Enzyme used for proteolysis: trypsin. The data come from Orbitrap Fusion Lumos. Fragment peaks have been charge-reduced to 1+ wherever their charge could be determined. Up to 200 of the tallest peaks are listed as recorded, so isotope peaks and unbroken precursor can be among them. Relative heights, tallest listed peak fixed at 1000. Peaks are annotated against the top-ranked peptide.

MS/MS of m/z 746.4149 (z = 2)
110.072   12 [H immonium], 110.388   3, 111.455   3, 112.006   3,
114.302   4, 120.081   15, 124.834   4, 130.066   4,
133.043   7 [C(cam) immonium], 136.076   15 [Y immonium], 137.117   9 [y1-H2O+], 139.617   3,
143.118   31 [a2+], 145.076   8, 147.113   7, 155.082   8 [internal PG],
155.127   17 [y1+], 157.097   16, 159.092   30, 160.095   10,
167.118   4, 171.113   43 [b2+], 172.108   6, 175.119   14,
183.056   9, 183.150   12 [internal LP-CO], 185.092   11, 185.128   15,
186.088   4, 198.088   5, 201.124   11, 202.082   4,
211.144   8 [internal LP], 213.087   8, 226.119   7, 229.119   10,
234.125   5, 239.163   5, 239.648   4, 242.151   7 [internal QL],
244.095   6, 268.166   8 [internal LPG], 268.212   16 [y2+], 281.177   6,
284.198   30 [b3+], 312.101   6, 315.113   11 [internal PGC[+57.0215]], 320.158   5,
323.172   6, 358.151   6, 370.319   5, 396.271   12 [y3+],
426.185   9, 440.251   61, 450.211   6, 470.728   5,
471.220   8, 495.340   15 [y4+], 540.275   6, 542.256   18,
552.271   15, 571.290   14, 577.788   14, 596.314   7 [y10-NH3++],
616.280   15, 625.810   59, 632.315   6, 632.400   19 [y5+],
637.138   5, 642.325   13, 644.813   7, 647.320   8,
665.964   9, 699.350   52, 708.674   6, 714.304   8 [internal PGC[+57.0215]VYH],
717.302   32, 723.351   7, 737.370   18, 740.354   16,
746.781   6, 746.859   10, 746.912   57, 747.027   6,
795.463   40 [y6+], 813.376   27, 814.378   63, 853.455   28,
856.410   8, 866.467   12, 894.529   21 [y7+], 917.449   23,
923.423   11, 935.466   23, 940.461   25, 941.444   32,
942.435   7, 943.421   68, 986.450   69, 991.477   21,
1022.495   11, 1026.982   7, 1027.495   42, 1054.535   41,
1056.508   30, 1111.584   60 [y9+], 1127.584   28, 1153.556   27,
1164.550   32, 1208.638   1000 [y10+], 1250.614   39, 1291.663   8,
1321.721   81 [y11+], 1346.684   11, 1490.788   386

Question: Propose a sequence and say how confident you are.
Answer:
1. GLLPGC[+57.0215]VYHVQLK[+8.0142] - 99%

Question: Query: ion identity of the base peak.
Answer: The ion y10+ gives the peak at m/z 1208.638; it corresponds to the last 10 residues (PGCVYHVQLK), charge 1+.

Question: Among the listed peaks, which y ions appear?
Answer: y1, y2, y3, y4, y5, y6, y7, y9, y10 and y11.

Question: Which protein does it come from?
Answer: BOS complex subunit NOMO1 (NOMO1, Q15155), residues 1007 to 1019; the same sequence is also encoded elsewhere (other genes: 2).

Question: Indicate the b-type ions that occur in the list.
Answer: b2 and b3.